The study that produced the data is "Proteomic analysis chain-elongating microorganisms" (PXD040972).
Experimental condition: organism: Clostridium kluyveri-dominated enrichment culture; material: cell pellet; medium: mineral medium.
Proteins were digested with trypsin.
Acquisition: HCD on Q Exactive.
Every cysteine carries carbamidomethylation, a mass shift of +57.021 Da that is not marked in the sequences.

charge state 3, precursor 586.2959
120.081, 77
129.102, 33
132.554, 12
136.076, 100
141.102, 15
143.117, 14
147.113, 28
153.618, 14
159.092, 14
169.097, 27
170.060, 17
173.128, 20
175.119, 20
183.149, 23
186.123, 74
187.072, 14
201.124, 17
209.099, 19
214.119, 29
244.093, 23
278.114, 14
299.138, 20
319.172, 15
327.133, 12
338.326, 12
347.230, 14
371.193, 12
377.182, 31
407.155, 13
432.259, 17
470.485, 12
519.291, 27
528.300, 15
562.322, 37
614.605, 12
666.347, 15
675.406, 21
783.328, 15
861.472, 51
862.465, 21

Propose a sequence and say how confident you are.
NVYYNEIDALTNSIK [0.99]

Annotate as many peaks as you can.
129.102 y1-H2O; 136.076 imm. Y; 147.113 y1; 173.128 int(SI-CO); 186.123 a2; 187.072 int(DA); 201.124 int(SI); 214.119 b2; 244.093 int(NE); 278.114 int(YN); 299.138 int(YY-CO); 327.133 int(YY); 347.230 y3; 377.182 b3; 407.155 int(YNE); 562.322 y5; 675.406 y6; 783.328 b6; 861.472 y8

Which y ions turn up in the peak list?
y1, y3, y5, y6 and y8.